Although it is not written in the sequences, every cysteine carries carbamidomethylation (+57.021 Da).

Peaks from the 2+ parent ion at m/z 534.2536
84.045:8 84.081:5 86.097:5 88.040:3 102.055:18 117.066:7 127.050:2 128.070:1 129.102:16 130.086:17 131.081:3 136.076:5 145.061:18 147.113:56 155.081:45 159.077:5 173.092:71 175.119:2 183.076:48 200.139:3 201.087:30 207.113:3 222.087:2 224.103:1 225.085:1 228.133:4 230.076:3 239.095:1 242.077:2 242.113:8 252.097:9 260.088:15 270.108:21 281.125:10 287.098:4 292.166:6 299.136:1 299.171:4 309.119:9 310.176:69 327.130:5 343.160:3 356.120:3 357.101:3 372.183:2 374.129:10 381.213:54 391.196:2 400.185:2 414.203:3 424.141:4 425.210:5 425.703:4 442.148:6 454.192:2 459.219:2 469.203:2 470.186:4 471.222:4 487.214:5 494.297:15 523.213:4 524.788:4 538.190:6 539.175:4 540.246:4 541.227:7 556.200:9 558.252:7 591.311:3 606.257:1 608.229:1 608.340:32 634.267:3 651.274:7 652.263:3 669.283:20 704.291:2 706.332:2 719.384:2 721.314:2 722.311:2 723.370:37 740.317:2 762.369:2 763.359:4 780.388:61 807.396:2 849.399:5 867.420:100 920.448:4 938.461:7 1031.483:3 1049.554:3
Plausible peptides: {"EASGDNLAYK": "confident"}
PTMs: none
Molecular formula: C45H70N12O18
Share of listed intensity explained: 79%
Bonds covered: 9 of 9
Order taken from the database: none
Peaks accounted for: y1 +K = 147.113; y2 +Y = 310.176; y3 +A = 381.213; y4 +L = 494.297; y5 +N = 608.340; y6 +D = 723.370; y7 +G = 780.388; y8 +S = 867.420; y9 +A = 938.461; b2 +EA = 201.087; y1-H2O = 129.102; y1-NH3 = 130.086; y2-H2O = 292.166; y5-NH3 = 591.311; y7-NH3 = 763.359; y8-H2O++ = 425.210; y8-NH3++ = 425.703; y9-H2O = 920.448; b2-H2O = 183.076; b3-H2O = 270.108; b4-H2O = 327.130; b6-H2O = 556.200; b7-H2O = 669.283; b8-H2O = 740.317; a1 = 102.055; a2 = 173.092; int. SG-CO = 117.066; int. SG-H2O = 127.050; int. AS-CO = 131.081; int. SG = 145.061; int. AS = 159.077; int. NL-CO = 200.139; int. NL = 228.133; int. DN = 230.076; int. SGD-H2O = 242.077; int. SGD = 260.088; int. GDN = 287.098; int. NLA = 299.171; int. DNL = 343.160; int. SGDN = 374.129; int. GDNL = 400.185; imm(E-H2O) = 84.045; imm(K-NH3) = 84.081; imm(L/I) = 86.097; imm(D) = 88.040; imm(Y) = 136.076

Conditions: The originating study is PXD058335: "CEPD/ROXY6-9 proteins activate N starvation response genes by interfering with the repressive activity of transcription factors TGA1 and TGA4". The sample derives from Arabidopsis thaliana. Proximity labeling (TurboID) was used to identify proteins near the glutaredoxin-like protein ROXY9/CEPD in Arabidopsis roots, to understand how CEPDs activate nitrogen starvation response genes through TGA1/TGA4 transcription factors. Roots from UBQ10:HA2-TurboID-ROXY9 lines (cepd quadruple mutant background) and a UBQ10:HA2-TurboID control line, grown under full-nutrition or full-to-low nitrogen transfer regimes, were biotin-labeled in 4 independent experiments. Sample details: strain: Col-0; material: root; treatment: biotin 150 µM, 1 h; extract: streptavidin pull-down of biotinylated proteins. Protease used: trypsin. The data come from Q Exactive HF. Processing: isotope clusters collapsed and converted to charge 1; other peaks left as measured.